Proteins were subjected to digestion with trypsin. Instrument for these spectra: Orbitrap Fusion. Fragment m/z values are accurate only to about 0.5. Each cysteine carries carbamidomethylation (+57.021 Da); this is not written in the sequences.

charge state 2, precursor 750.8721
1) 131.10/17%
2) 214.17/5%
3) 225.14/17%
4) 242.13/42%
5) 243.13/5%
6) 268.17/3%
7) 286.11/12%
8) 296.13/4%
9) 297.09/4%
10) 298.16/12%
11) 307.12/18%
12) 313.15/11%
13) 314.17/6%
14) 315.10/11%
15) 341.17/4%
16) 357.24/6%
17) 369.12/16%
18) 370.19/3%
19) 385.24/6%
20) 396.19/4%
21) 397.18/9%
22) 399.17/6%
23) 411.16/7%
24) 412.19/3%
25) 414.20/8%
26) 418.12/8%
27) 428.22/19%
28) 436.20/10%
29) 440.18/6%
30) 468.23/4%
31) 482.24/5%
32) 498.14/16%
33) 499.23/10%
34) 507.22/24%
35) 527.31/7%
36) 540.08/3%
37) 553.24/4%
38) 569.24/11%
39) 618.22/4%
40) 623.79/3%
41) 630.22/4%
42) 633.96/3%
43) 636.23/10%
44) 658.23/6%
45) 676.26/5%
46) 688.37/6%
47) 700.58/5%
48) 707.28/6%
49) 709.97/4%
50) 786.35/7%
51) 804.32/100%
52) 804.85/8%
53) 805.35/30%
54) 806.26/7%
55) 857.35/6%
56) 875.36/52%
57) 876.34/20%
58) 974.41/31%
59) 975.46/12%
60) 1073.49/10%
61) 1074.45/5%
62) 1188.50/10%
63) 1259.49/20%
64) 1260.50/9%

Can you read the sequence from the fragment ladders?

The precursor at m/z 750.8721, charge 2+, has a neutral mass of 1499.730 Da.

The y series goes from the C-terminus, and its starting value is water plus a proton (19.018):
y2 307.12: +288.10 = a mass that would fit C(+57.02) + K/Q
y3 436.20: +129.08 = E
y4 507.22: +71.02 = A
y5 636.23: +129.01 = E
y6 707.28: +71.05 = A
y7 804.32: +97.04 = P
y8 875.36: +71.04 = A
y9 974.41: +99.05 = V
y10 1073.49: +99.08 = V
y11 1188.50: +115.01 = D
y12 1259.49: +70.99 = A
Mass difference, last y ion to MH+: 241.25 = a mass that would fit K/Q + L/I

b ladder as read from the N-terminus, with a proton (1.007) as the base:
b2 242.13: +241.12 = a mass that would fit K/Q + L/I
b3 313.15: +71.02 = A
b4 428.22: +115.07 = D
b5 527.31: +99.09 = V

That gives [gap 241.12]ADVVAPAEAE[gap 288.10]; these steps do not settle the rest.

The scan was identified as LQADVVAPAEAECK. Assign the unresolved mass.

LQ accounts for the 241.12 gap (calc. 241.143).
C(+57.02)K accounts for the 288.10 gap (calc. 288.126).
Calculated mass 1499.729 Da; observed 1499.730 Da.

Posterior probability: 99%
Fragment assignments: y_2+ 307.12; y_3+ 436.20; y_4+ 507.22; y_5+ 636.23; y_6+ 707.28; y_7+ 804.32; y_8+ 875.36; y_9+ 974.41; y_10+ 1073.49; y_11+ 1188.50; y_12+ 1259.49; y_12++ 630.22; b_2+ 242.13; b_3+ 313.15; b_4+ 428.22; b_5+ 527.31; y_3-H2O+ 418.12; y_5-H2O+ 618.22; y_7-H2O+ 786.35; y_8-H2O+ 857.35; b_2-NH3+ 225.14; b_3-NH3+ 296.13; b_4-NH3+ 411.16; a_2+ 214.17; y_8+ isotope 876.34; y_9+ isotope 975.46; y_10+ isotope 1074.45; y_12+ isotope 1260.50